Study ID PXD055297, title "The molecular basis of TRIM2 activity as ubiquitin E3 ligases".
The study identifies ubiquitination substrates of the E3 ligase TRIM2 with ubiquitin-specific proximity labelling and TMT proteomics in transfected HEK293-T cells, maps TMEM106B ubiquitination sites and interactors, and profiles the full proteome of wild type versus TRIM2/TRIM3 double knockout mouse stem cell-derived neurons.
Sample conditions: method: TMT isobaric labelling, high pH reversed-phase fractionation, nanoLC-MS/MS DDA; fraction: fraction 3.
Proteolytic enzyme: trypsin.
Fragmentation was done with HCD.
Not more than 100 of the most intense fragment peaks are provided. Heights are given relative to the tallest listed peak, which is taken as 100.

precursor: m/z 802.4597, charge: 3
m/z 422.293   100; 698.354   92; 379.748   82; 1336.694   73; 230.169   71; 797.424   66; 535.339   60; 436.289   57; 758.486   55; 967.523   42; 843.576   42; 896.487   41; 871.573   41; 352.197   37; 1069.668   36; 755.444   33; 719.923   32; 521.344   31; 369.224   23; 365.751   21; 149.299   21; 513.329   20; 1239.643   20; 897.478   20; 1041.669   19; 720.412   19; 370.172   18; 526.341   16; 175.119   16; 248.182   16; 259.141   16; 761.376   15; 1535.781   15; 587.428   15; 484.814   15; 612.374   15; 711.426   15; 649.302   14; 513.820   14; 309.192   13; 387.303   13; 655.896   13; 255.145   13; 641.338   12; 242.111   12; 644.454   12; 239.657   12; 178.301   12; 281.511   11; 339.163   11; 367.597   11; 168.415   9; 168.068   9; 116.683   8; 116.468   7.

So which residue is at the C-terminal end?
Arginine, symbol R.

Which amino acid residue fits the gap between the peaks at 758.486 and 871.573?
Here the gap is 113.087, a match for leucine or isoleucine (L/I) with its residue mass of 113.084.

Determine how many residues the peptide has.
20 residues.

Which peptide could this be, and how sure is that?
(+229.16)-K(+229.16)GNLPTPGSQAVVGGSQPPR
Reliability: 99%
Not ruled out: none in contention

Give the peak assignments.
y7	698.354
b3^2	379.748
y14	1336.694
cleaved tag	230.169
y8	797.424
b6^2	535.339
b4^2	436.289
b3	758.486
y10	967.523
a4	843.576
y9	896.487
b4	871.573
y3-17	352.197
b6	1069.668
b11^2	755.444
b10^2	719.923
y3	369.224
y13	1239.643
int PGSQ	370.172
b6-18^2	526.341
y1	175.119
b1	587.428
b5^2	484.814
b8^2	612.374
b9^2	655.896
y2-17	255.145
y6	641.338
int PGS	242.111
b2	644.454

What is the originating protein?
E3 ubiquitin-protein ligase ZNF598 (Znf598, Q80YR4, Mus musculus), residues 509 to 528.

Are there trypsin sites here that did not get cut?
The sequence shows 1: after K1.